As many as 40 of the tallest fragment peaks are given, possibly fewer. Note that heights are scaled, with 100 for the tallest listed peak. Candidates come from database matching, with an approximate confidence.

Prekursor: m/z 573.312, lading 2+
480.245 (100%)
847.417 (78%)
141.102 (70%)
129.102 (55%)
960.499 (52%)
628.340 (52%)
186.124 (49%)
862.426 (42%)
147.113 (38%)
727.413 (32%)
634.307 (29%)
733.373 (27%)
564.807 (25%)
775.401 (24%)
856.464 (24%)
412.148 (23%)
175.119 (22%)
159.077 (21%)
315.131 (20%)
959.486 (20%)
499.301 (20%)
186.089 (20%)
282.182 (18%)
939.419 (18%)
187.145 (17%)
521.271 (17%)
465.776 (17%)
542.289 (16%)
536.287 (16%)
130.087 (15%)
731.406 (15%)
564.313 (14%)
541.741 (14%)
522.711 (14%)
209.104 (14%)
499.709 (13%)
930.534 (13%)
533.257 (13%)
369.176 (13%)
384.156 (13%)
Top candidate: K[+57.0215]LNVTEQEK - 0.55 or [+57.0215]-KLNVTEQEK - 0.35
Source protein: Alpha-enolase (ENO1, P06733)
Organism: Homo sapiens
Annotation, assuming the first:
847.417  y7
129.102  y1-H2O
960.499  y8
147.113  y1
634.307  y5
733.373  y6
282.182  b2-NH3
130.087  y1-NH3
564.313  prec-H2O(2+)
533.257  y4

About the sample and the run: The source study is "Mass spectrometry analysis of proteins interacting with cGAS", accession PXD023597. The analysed material came from Homo sapiens. The sample: strain: HEK293A; material: cell lysate immunoprecipitate; extract: S-protein agarose pull-down, SDS-PAGE gel slices, trypsin digest. Protein cleavage by trypsin. Acquisition: HCD on LTQ Orbitrap Elite.